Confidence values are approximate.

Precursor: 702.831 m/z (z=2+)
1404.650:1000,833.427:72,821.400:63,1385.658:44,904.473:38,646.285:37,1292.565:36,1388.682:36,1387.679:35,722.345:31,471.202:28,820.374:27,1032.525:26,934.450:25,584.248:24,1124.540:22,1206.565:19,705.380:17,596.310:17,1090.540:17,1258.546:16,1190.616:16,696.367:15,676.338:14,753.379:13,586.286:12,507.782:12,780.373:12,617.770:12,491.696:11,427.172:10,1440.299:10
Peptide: IGGDELHVNC[+57.0215]YK
Estimated confidence: strong, 90%
Modifications: carbamidomethylation on C10 | Molecular formula: C60H93N17O20S | Calculated mass: 1403.6503 Da | Cleavages seen: 6 of 11 | Organism: Periconia digitata | Cleavage: one end was not made by the enzyme | Order not fixed by the main ion series: G3-L6, N9-Y11
Fragment matches: 584.248 [y4] | 820.374 [y6] | 617.770 [y10^2] | 646.285 [y11^2] | 722.345 [b7] | 821.400 [b8] | 1258.546 [b11] | 1404.650 [precursor]

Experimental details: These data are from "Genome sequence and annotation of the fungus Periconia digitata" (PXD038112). Sample organism: Periconia digitata. Recorded for this sample: strain: Y3 (CNCM I-4278); material: mycelium. Cleavage enzyme: trypsin. Mass spectrometer used: timsTOF Pro.